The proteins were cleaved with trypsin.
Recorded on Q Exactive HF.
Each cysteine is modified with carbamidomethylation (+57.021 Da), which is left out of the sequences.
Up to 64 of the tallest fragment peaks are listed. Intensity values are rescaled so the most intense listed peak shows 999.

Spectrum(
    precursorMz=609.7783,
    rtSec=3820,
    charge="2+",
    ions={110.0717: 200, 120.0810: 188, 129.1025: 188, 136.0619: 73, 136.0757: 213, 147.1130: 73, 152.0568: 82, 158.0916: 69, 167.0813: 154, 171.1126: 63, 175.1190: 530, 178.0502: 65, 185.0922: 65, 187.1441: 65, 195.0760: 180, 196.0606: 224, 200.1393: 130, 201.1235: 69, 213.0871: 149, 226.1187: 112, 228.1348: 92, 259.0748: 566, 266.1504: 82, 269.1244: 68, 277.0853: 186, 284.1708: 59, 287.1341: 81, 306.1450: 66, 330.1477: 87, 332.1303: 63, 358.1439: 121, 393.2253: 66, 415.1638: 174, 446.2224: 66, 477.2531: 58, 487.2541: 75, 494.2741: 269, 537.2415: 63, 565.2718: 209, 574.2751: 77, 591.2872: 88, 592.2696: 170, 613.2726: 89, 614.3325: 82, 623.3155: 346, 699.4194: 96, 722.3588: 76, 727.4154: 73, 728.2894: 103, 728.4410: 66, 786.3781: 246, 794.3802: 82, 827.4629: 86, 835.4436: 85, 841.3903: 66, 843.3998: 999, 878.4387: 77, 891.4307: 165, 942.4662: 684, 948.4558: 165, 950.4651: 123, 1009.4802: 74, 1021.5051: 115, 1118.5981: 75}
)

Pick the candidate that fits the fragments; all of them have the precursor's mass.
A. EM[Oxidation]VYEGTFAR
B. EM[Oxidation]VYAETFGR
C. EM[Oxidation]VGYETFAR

Candidate C.

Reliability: 0.99
Peaks accounted for:
| m/z | ion |
|---|---|
| 843.3998 | y7 |
| 942.4662 | y8 |
| 259.0748 | b2-H2O |
| 175.1190 | y1 |
| 623.3155 | y5 |
| 494.2741 | y4 |
| 786.3781 | y6 |
| 136.0757 | imm(Y) |
| 120.0810 | imm(F) |
| 277.0853 | b2 |
| 415.1638 | b4-H2O |
| 213.0871 | b2-CH4SO |
| 358.1439 | b3-H2O |
| 158.0916 | y1-NH3 |
| 393.2253 | y3 |
Likely co-fragmented peptide: TPADLNNAFTR, 2+, precursor 610.31. Ions: y6 722.3588, y7 835.4436, y8 950.4651, y9 1021.5051